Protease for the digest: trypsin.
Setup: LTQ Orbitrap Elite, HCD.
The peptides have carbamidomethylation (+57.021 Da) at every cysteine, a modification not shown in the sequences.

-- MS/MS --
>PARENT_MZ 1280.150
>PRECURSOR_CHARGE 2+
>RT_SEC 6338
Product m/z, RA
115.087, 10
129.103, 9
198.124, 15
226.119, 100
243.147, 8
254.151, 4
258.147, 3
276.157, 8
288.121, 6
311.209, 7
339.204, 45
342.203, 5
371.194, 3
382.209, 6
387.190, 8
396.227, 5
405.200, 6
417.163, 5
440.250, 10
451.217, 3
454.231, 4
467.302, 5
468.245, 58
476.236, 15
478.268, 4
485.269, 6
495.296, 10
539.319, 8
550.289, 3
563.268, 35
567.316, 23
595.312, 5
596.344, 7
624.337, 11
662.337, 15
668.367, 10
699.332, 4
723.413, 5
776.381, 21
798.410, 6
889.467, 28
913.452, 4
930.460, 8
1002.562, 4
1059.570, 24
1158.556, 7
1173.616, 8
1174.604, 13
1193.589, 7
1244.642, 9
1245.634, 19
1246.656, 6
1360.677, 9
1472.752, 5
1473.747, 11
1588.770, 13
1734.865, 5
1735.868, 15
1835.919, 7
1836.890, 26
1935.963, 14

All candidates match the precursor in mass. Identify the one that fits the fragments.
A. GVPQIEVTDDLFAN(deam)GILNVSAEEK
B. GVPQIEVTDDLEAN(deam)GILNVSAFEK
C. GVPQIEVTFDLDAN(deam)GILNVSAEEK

C. Tally of matched b and y ions: 19 for A, 9 for B and 22 for C.

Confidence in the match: 0.98
Fragment annotation: 129.10: a2 | 198.12: PQ-CO internal | 226.12: PQ internal | 254.15: b3 | 258.15: y2-H2O | 276.16: y2 | 288.12: SAE internal | 339.20: PQI internal | 342.20: IEV internal | 371.19: QIE internal | 382.21: b4 | 387.19: y3-H2O | 405.20: y3 | 417.16: SAEE internal | 467.30: a5 | 468.25: PQIE internal | 476.24: y4 | 478.27: b5-NH3 | 495.30: b5 | 563.27: y5 | 567.32: PQIEV internal | 596.34: a6 | 624.34: b6 | 662.34: y6 | 668.37: PQIEVT internal | 723.41: b7 | 776.38: y7 | 889.47: y8 | 1002.56: y9 | 1059.57: y10 | 1174.60: y11 | 1193.59: y22-NH3++ | 1245.63: y12 | 1360.68: y13 | 1473.75: y14 | 1588.77: y15 | 1735.87: y16 | 1836.89: y17 | 1935.96: y18